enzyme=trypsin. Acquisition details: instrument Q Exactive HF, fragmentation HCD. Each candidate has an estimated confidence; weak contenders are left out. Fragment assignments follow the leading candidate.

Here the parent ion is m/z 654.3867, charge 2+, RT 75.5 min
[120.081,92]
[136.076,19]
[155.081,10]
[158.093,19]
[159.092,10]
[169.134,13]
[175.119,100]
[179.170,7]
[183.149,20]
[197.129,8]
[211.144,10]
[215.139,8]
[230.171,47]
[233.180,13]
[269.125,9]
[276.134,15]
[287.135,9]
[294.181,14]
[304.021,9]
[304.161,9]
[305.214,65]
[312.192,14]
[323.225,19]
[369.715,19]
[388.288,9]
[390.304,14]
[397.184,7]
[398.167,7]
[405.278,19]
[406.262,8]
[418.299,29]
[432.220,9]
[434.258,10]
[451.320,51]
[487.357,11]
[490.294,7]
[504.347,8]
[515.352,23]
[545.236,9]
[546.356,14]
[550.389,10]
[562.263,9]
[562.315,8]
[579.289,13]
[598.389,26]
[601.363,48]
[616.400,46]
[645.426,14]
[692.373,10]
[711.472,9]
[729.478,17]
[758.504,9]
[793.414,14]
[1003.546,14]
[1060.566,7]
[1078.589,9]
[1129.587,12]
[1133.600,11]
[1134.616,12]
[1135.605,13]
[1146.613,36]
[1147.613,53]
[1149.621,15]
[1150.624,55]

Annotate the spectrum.
175.119: y1; 304.161: y2; 432.220: y3; 579.289: y4; 692.373: y5; 793.414: y6; 515.352: b2; 616.400: b3; 729.478: b4; 158.093: y1-NH3; 287.135: y2-NH3; 562.263: y4-NH3; 598.389: b3-H2O; 711.472: b4-H2O; 487.357: a2; 120.081: Imm-F; 305.214: whole tag

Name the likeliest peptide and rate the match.
1) [TMTpro]-PITIFQER	99%